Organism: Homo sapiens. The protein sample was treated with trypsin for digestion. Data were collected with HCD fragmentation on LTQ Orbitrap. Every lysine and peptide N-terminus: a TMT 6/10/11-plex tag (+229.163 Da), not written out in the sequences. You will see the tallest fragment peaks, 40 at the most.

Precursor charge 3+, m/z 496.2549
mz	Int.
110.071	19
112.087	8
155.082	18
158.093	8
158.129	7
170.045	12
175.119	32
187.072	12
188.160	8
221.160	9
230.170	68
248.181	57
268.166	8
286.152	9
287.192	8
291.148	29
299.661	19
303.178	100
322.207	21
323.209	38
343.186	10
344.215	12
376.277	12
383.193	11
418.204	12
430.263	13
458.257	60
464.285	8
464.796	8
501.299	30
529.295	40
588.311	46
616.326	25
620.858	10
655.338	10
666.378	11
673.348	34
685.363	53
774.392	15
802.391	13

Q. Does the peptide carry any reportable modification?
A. No modification to report.

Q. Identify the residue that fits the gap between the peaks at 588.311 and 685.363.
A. The spacing comes out at 97.052. That corresponds to proline (P), residue mass 97.053.

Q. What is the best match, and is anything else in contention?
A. {"GGNASGEPGLDQR": "firm"}

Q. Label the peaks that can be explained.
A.
imm(R-NH3) 112.087
int. PG 155.082
y1-NH3 158.093
y1 175.119
int. GE 187.072
intact tag 230.170
int. PGL 268.166
y2-NH3 286.152
b1 287.192
y2 303.178
y6++ 343.186
b2 344.215
int. PGLD 383.193
y3 418.204
a3 430.263
b3 458.257
a4 501.299
b4 529.295
y5 588.311
b5 616.326
b6-H2O 655.338
b6 673.348
y6 685.363
a7 774.392
b7 802.391

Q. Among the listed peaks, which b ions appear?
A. b1, b2, b3, b4, b5, b6 and b7.